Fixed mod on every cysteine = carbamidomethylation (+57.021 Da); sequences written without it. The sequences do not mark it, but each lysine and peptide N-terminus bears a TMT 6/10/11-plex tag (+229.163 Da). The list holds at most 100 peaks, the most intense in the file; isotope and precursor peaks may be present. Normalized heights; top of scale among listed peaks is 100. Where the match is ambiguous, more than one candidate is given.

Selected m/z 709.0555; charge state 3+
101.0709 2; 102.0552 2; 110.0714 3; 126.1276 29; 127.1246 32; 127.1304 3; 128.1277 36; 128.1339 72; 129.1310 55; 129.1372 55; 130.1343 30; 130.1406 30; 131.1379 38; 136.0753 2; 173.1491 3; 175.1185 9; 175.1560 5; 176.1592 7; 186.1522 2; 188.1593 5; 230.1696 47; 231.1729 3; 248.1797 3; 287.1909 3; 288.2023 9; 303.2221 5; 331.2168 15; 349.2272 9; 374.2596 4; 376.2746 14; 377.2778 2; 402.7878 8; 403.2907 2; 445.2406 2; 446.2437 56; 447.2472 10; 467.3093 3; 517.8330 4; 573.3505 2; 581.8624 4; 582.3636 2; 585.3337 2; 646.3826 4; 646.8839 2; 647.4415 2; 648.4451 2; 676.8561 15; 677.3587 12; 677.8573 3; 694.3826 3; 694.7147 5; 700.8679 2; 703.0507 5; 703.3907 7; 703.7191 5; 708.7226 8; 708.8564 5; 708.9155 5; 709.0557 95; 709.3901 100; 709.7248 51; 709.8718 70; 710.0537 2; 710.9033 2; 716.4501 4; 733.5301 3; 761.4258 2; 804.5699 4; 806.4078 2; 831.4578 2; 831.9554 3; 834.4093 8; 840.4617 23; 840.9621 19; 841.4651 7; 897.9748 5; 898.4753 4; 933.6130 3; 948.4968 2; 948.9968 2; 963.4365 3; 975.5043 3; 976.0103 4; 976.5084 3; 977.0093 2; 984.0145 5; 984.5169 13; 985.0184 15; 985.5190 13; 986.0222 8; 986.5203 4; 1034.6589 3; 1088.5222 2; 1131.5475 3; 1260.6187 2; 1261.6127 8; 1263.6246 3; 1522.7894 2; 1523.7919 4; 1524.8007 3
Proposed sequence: TN(deam)GTTEEQTEAKK 99%
Modifications: deamidation on N2 | Molecular formula: C81[13C]12H156N19[15N]3O33 | Precursor mass error: -3.4 ppm | Explained intensity: 75% | Cleavages seen: 11 of 12 | Species: Mus musculus | Precursor neutral mass: 2124.145 Da | Residues whose order the peaks leave open: G3-T4
Explained peaks: y1 = 376.27 | y2 = 733.53 | y3 = 804.57 | y3 2+ = 402.79 | y4 = 933.61 | y4 2+ = 467.31 | y5 = 1034.66 | y5 2+ = 517.83 | y6 2+ = 581.86 | y7 2+ = 646.38 | y8 2+ = 710.90 | y9 2+ = 761.43 | y11 2+ = 840.46 | y12 2+ = 897.97 | b1 = 331.22 | b2 = 446.24 | b6 = 834.41 | b7 = 963.44 | y6-NH3 2+ = 573.35 | y11-H2O 2+ = 831.46 | y11-NH3 2+ = 831.96 | a1 = 303.22 | a6 = 806.41 | p-H2O 3+ = 703.05 | p 3+ = 709.06 | immonium Q = 101.07 | immonium E = 102.06 | intact tag = 230.17 | reporter = 126.13 | reporter = 127.12 | reporter = 127.13 | reporter = 128.13 | reporter = 128.13 | reporter = 129.13 | reporter = 129.14 | reporter = 130.13 | reporter = 130.14 | reporter = 131.14 | intact tag iso1 = 231.17 | y1 iso1 = 377.28 | y3 2+ iso1 = 403.29 | b2 iso1 = 447.25 | y6 2+ iso1 = 582.36 | y7 2+ iso1 = 646.88 | p-H2O 3+ iso1 = 703.39 | p-H2O 3+ iso2 = 703.72 | p 3+ iso1 = 709.39 | p 3+ iso2 = 709.72 | p 3+ iso3 = 710.05 | y11 2+ iso1 = 840.96 | y11 2+ iso2 = 841.47 | y12 2+ iso1 = 898.48

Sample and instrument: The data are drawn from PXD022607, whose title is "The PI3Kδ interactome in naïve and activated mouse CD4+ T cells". Organism of origin: Mus musculus. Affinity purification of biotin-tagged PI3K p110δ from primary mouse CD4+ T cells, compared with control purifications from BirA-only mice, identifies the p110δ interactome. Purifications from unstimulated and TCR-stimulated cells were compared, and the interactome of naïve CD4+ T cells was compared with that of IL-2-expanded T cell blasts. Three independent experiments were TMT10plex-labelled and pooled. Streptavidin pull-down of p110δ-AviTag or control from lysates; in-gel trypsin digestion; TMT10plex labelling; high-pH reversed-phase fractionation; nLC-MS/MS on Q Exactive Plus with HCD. Recorded for this sample: material: CD4+ T cell blasts; extract: streptavidin affinity purification; mixed: p110δ-AviTag vs control pull-down, unstimulated vs TCR-stimulated. Protease for the digest: trypsin. The mass spectrometer used was Q Exactive Plus, with HCD as the fragmentation method.